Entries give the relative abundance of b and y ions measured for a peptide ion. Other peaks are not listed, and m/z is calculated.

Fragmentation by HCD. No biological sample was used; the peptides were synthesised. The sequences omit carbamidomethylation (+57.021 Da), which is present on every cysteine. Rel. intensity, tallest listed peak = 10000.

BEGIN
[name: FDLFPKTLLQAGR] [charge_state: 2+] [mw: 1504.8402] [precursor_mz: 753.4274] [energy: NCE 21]
Mass       RA         Ion
================================
263.10     443        b2
303.18     363        y3
376.19     2864       b3
431.24     352        y4
492.30     3655       y9^2+
523.26     1532       b4
544.32     469        y5
565.84     2271       y10^2+
622.38     10000      y11^2+
657.40     344        y6
679.89     316        y12^2+
758.45     967        y7
983.60     7197       y9
1130.67    595        y10
END

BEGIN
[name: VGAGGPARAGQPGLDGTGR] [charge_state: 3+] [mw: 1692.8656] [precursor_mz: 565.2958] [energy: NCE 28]
Mass       RA         Ion
================================
157.10     3313       b2
175.12     172        y1
228.13     1236       b3
232.14     87         y2
285.16     426        b4
342.18     469        b5
386.70     6997       y8^2+
390.21     1960       y4
397.72     111        b10^2+
461.75     1508       b11^2+
505.24     2092       y5
510.27     252        b7
510.27     252        b12^2+
538.78     415        b13^2+
592.81     269        y12^2+
595.33     136        b14^2+
618.32     766        y6
628.33     228        y13^2+
666.37     164        b8
675.34     1074       y7
676.86     4382       y14^2+
705.37     3296       y15^2+
733.88     8179       y16^2+
737.41     146        b9
769.40     4890       y17^2+
772.39     4402       y8
794.43     335        b10
797.91     10000      y18^2+
922.49     2952       b11
1028.51    174        y11
1076.56    121        b13
END

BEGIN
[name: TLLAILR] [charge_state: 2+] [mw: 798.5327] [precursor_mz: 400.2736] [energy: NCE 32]
Mass       RA         Ion
================================
175.12     1625       y1
215.14     2664       b2
288.20     432        y2
293.21     24         y5^2+
328.22     195        b3
399.26     32         b4
401.29     1171       y3
472.32     4441       y4
585.41     10000      y5
698.49     430        y6
END

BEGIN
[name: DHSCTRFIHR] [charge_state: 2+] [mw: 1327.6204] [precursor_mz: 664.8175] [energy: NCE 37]
Mass       RA         Ion
================================
175.12     7251       y1
253.09     5142       b2
312.18     1415       y2
340.13     469        b3
425.26     457        y3
572.33     771        y4
607.30     10000      y9^2+
757.30     424        b6
1154.52    1270       b9
END

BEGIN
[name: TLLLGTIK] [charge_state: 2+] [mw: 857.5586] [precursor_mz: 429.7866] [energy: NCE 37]
Mass       RA         Ion
================================
147.11     7144       y1
215.14     10000      b2
260.20     5459       y2
328.22     656        b3
361.24     1948       y3
418.27     7476       y4
498.33     397        b5
531.35     7241       y5
644.43     9780       y6
757.52     849        y7
END

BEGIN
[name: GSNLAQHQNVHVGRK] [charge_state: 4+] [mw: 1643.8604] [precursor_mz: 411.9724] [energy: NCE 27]
Mass       RA         Ion
================================
145.06     4084       b2
147.11     2852       y1
259.10     890        b3
298.68     2051       y5^2+
358.87     1173       y9^3+
360.24     2703       y3
372.19     720        b4
401.55     959        y10^3+
425.23     7935       y11^3+
459.30     3330       y4
462.93     10000      y12^3+
469.27     2031       y8^2+
500.26     839        b14^3+
500.94     9375       y13^3+
537.80     7148       y9^2+
596.36     2874       y5
601.83     1798       y10^2+
637.35     9355       y11^2+
937.53     757        y8
END

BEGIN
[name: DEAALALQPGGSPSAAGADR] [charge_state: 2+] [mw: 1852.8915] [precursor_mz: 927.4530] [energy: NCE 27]
Mass       RA         Ion
================================
175.12     656        y1
316.11     715        b3
387.15     1935       b4
418.20     493        y4
500.24     1255       b5
571.27     2830       b6
684.36     1520       b7
744.36     652        y8
812.41     696        b8
1042.49    10000      y12
1170.55    1575       y13
1283.63    1725       y14
1354.67    1016       y15
END

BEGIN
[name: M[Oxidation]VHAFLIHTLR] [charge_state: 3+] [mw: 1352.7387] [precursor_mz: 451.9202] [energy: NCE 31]
Mass       RA         Ion
================================
175.12     2198       y1
247.11     535        b2
263.66     5513       y4^2+
288.20     900        y2
301.64     222        b5^2+
320.20     775        y5^2+
358.18     129        b6^2+
376.74     441        y6^2+
384.17     1271       b3
389.25     7217       y3
450.28     750        y7^2+
455.21     1041       b4
485.80     1581       y8^2+
526.31     10000      y4
533.78     82         b9^2+
554.32     3284       y9^2+
602.28     3113       b5
603.86     169        y10^2+
639.39     2512       y5
715.36     3054       b6
752.48     1567       y6
828.44     1036       b7
899.55     2971       y7
970.58     1752       y8
END

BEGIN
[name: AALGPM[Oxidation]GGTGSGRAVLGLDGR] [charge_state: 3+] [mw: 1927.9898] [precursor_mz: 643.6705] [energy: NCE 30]
Mass       RA         Ion
================================
143.08     1593       b2
175.12     315        y1
232.14     5011       y2
256.17     1157       b3
313.19     1129       b4
347.17     184        y3
517.27     595        y5
550.81     328        y11^2+
557.28     240        b6
579.32     1376       y12^2+
629.85     883        y13^2+
630.36     1457       y6
658.36     2307       y14^2+
686.87     10000      y15^2+
760.39     3160       y16^2+
808.91     5383       y17^2+
837.42     8745       y18^2+
893.97     1460       y19^2+
929.48     190        y20^2+
END

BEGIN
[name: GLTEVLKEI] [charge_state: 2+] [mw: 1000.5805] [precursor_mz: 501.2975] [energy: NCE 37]
Mass       RA         Ion
================================
132.10     3054       y1
171.11     6685       b2
261.14     665        y2
272.16     2439       b3
371.23     3311       b7^2+
389.24     10000      y3
401.20     1014       b4
435.75     159        b8^2+
500.27     897        b5
502.32     3655       y4
601.39     2252       y5
613.36     253        b6
730.43     1045       y6
831.48     686        y7
870.49     768        b8
END

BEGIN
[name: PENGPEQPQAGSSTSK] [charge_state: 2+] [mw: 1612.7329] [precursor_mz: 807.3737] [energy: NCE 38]
Mass       RA         Ion
================================
147.11     740        y1
227.10     4011       b2
234.14     1526       y2
335.19     1004       y3
341.15     2344       b3
398.17     1327       b4
422.22     1044       y4
495.22     271        b5
509.26     594        y5
566.28     2133       y6
608.79     194        y12^2+
624.26     936        b6
637.30     2581       y13^2+
637.32     2581       y7
752.32     1085       b7
765.37     552        y8
862.43     10000      y9
990.49     382        y10
1119.53    275        y11
1216.58    1124       y12
1273.60    928        y13
1387.64    300        y14
END

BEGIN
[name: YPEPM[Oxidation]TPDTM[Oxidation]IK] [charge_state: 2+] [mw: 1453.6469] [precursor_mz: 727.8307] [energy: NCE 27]
Mass       RA         Ion
================================
147.11     1099       y1
260.20     830        y2
261.12     3232       b2
360.68     124        y6^2+
390.17     7109       b3
407.23     330        y3
484.73     135        y8^2+
487.22     134        b4
508.28     3035       y4
533.25     10000      y9^2+
597.77     540        y10^2+
623.31     185        y5
634.25     327        b5
646.30     4116       y11^2+
720.36     3950       y6
735.30     752        b6
821.41     1293       y7
947.38     1674       b8
968.44     418        y8
1065.50    6284       y9
1194.54    1165       y10
1291.59    140        y11
1308.55    474        b11
END

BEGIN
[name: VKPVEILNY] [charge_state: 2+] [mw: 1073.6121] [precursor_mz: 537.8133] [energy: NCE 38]
Mass       RA         Ion
================================
182.08     10000      y1
228.17     3092       b2
277.17     351        b5^2+
296.12     5103       y2
325.22     955        b3
333.71     130        b6^2+
424.29     273        b4
553.33     3349       b5
666.42     3773       b6
779.50     1002       b7
847.46     204        y7
893.55     485        b8
975.55     213        y8
END